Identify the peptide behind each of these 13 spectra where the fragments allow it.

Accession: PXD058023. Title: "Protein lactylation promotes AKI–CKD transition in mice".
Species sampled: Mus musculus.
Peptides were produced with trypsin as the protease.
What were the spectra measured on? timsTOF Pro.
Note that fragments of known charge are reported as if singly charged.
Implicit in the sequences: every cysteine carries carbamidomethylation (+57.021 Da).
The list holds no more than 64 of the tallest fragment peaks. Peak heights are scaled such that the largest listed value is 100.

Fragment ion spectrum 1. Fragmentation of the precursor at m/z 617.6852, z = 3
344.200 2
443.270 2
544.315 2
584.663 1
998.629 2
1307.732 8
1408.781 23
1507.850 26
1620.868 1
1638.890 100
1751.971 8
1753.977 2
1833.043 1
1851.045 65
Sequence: VIMVTGDHPITAK(hib)AIAK, speculative
Ion assignments: b3 344.200 | b4 443.270 | b5 544.315 | y16+++ 584.663 | y9 998.629 | y12 1307.732 | y13 1408.781 | y14 1507.850 | y15-H2O 1620.868 | y15 1638.890 | y16 1751.971 | prec 1851.045

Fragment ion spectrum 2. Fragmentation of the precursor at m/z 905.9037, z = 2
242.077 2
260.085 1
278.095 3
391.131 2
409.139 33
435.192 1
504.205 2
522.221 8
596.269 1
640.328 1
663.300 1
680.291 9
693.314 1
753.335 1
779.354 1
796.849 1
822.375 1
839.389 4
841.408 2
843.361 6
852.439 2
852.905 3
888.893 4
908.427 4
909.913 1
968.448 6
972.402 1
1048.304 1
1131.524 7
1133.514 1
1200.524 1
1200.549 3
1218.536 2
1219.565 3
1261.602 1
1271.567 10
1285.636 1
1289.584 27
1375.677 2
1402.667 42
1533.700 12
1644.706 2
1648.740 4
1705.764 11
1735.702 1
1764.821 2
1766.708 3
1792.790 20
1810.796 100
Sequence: MVEHQK(hib)EYSAIMN(deam)GS, good
Calculated mass: 1809.7913 Da
Residues the ladder does not order: M1-K6
Ion assignments: y3-H2O 260.085 | y3 278.095 | y4-H2O 391.131 | y4 409.139 | y5-H2O 504.205 | y5 522.221 | y7 680.291 | b11-NH3++ 693.314 | b6-NH3 822.375 | y8 843.361 | b7 968.448 | y9 972.402 | b8 1131.524 | b9-H2O 1200.524 | b9 1218.536 | b10-H2O 1271.567 | b10 1289.584 | b11 1402.667 | b12 1533.700 | b13 1648.740 | b14 1705.764 | prec 1810.796

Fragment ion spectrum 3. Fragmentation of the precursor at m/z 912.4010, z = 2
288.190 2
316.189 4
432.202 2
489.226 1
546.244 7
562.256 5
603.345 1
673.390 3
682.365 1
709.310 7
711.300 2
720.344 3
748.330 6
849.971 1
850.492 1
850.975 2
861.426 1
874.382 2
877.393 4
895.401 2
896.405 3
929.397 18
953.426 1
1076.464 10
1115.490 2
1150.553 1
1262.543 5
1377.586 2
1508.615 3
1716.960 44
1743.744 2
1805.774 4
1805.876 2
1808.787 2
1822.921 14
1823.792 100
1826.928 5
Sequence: K(hib)TMDWFGYYGGPCR, good
Calculated mass: 1822.7807 Da
Residues the ladder does not order: K1-T2, G7-Y8, P12-R14
Ion assignments: a2 288.190 | b2 316.189 | y3 432.202 | y4 489.226 | y5 546.244 | b4 562.256 | y6 709.310 | a5 720.344 | b5 748.330 | b6-H2O 877.393 | b6 895.401 | y8 929.397 | y9 1076.464 | b8 1115.490 | y10 1262.543 | y11 1377.586 | y12 1508.615 | prec 1823.792

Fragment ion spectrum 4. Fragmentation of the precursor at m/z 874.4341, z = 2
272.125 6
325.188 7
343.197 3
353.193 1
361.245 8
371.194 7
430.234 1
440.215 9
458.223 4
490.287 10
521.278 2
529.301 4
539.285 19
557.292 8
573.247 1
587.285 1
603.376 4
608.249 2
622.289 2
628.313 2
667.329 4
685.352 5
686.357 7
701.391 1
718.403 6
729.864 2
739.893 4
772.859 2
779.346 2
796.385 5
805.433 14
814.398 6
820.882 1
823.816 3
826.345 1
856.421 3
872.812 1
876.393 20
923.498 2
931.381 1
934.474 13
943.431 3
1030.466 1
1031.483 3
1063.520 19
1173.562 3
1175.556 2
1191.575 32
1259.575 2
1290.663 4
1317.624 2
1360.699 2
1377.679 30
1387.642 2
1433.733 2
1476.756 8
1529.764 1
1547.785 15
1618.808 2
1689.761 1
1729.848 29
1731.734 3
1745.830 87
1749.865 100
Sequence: EAAVSVQEESDLEK(hib)K, good
Calculated mass: 1746.8523 Da
Residues the ladder does not order: K14-K15
Ion assignments: b3 272.125 | a4 343.197 | y2 361.245 | b4 371.194 | a5 430.234 | b5-H2O 440.215 | b5 458.223 | y3 490.287 | a6 529.301 | b6-H2O 539.285 | b6 557.292 | y9-H2O++ 587.285 | y4 603.376 | b7 685.352 | y5 718.403 | y12-H2O++ 729.864 | b8-H2O 796.385 | y6 805.433 | b8 814.398 | y7 934.474 | b9 943.431 | b10 1030.466 | y8 1063.520 | y9-H2O 1173.562 | y9 1191.575 | y10 1290.663 | y11 1377.679 | b13 1387.642 | y12 1476.756 | y13-H2O 1529.764 | y13 1547.785 | y14 1618.808

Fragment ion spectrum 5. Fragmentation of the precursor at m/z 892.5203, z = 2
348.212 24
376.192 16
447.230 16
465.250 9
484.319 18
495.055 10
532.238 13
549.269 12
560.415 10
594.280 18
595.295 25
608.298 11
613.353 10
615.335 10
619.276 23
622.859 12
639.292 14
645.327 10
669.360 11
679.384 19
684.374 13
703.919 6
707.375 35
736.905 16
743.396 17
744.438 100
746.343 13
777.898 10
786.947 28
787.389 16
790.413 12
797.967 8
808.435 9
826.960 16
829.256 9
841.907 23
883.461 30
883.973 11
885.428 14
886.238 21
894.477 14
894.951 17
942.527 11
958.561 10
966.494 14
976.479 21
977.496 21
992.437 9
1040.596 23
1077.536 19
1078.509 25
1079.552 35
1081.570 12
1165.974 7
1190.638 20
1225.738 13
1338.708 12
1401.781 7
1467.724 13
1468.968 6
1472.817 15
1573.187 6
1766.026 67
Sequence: LVVATEK(hib)NVIAALNSR, speculative
Ion assignments: y3 376.192 | b5 484.319 | b6 613.353 | y13++ 736.905 | y7 744.438 | y15-H2O++ 826.960 | b9 1040.596 | y12 1401.781 | y13 1472.817

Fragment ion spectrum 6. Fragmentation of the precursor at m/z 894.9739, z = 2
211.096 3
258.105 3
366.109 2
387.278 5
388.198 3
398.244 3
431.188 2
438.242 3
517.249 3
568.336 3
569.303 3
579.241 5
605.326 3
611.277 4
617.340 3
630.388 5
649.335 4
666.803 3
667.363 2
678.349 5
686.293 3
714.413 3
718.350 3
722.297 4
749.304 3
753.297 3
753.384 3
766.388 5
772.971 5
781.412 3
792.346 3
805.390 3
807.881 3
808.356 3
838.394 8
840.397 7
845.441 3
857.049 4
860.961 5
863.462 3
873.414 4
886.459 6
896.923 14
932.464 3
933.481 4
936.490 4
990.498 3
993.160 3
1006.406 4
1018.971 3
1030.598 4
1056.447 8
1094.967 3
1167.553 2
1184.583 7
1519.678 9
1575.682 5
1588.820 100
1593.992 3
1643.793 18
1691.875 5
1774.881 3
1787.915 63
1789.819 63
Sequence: HRSPSHRASGPSPLFR, speculative
Ion assignments: prec-NH3++ 886.459

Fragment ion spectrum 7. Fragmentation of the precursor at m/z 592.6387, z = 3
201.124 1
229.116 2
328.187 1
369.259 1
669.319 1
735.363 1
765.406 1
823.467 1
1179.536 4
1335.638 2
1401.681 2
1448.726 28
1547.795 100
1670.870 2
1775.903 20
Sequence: DIVLRPEMSK(hib)NMEK, speculative
Ion assignments: a2 201.124 | b2 229.116 | b3 328.187 | int(VLR) 369.259 | y5 735.363 | b7 823.467 | y9 1179.536 | y10 1335.638 | y11 1448.726 | y12 1547.795 | prec 1775.903

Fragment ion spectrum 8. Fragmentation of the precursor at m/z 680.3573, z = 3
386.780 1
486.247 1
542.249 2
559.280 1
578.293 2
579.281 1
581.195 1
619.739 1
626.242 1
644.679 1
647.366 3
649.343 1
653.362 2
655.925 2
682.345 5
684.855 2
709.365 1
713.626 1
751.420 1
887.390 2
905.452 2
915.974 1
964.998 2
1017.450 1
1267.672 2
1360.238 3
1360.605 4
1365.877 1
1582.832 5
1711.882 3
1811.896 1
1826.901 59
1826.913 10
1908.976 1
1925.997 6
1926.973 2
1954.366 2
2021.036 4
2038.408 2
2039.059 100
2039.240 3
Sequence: LVDEK(hib)TILETSFHQHR, tentative
Ion assignments: b11-H2O++ 649.343 | b5-H2O 653.362 | y11++ 684.855 | y14-NH3++ 905.452 | y10 1267.672 | y12 1582.832 | y13 1711.882 | y14 1826.901 | y15-NH3 1908.976 | y15 1925.997 | prec 2039.059

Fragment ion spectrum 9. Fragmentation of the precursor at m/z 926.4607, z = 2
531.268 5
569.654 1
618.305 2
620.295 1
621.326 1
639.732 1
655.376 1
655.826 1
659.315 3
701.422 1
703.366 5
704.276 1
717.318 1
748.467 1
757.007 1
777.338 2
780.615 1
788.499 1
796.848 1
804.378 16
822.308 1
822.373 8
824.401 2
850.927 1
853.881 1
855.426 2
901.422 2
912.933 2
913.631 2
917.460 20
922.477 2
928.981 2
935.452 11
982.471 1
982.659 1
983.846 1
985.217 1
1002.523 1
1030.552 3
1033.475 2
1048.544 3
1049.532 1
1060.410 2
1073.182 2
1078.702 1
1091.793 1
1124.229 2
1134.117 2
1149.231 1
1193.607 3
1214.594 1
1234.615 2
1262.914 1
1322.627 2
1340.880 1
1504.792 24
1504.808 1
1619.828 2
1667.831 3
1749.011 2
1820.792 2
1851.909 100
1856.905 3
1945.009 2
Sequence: MTDPK(hib)YIIWSPVCR, good
Calculated mass: 1850.9059 Da
Residues the ladder does not order: M1-T2, P4-K5, P11-R14
Ion assignments: y4 531.268 | y5 618.305 | b5 659.315 | int(PK(hib)YII) 701.422 | y6 804.378 | b6 822.373 | y7 917.460 | b7 935.452 | y8 1030.552 | b8 1048.544 | y9 1193.607 | b9 1234.615 | y11 1504.792 | y12 1619.828 | prec 1851.909

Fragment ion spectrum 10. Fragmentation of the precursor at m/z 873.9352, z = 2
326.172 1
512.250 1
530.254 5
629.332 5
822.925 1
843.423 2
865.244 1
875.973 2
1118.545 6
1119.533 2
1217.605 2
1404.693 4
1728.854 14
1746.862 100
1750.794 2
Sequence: EK(hib)WVPEITHHCPK, speculative
Ion assignments: b2-H2O 326.172 | b3-H2O 512.250 | b3 530.254 | b4 629.332 | y9 1118.545 | y10 1217.605 | prec 1746.862

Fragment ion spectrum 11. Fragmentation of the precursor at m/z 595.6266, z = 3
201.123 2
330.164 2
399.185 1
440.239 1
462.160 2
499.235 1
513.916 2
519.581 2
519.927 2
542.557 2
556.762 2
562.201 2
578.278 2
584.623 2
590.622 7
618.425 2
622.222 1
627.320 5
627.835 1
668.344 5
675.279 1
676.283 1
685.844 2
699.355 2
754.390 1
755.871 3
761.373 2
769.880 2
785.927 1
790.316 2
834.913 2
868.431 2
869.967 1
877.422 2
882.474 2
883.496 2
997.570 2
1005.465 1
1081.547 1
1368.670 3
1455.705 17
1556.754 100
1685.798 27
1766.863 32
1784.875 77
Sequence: VETSDEEIK(hib)DLHQR, good
Calculated mass: 1783.8588 Da
Residues the ladder does not order: D10-L11, H12-R14
Ion assignments: a2 201.123 | b3 330.164 | b4-H2O 399.185 | y3 440.239 | y9++ 627.320 | y5 668.344 | y12-H2O++ 769.880 | b7 790.316 | y6 882.474 | y10 1368.670 | y11 1455.705 | y12 1556.754 | y13 1685.798

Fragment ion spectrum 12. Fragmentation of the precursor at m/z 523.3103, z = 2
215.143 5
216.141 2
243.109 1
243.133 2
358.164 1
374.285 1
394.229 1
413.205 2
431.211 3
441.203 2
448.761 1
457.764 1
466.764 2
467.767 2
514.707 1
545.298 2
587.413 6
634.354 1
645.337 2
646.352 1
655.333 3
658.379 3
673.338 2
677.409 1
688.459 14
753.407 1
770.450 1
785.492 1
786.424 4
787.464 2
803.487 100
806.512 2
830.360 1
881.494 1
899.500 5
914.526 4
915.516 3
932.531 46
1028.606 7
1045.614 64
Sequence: LEDTK(hib)LIK, good
Calculated mass: 1044.6067 Da
Residues the ladder does not order: none
Ion assignments: b2 243.133 | b3 358.164 | int(DTK(hib)-H2O) 413.205 | int(DTK(hib)) 431.211 | b4-H2O 441.203 | y7-H2O++ 457.764 | y7++ 466.764 | y4 587.413 | b5-H2O 655.333 | b5 673.338 | y5 688.459 | b6 786.424 | y6 803.487 | b7-H2O 881.494 | b7 899.500 | y7-H2O 914.526 | y7 932.531 | prec 1045.614

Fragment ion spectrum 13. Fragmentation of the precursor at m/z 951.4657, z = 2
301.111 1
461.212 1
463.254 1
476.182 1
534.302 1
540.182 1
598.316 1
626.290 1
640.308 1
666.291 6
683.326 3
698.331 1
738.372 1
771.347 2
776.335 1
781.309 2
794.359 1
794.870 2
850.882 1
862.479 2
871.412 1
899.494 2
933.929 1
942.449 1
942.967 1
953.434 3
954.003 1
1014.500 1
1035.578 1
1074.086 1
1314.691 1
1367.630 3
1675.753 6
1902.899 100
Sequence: ILSSDDYGK(hib)DLTSVM(ox)R, speculative
Ion assignments: b7-H2O 776.335 | b7 794.359 | y13++ 794.870 | prec-H2O++ 942.449 | prec-NH3++ 942.967 | y14 1675.753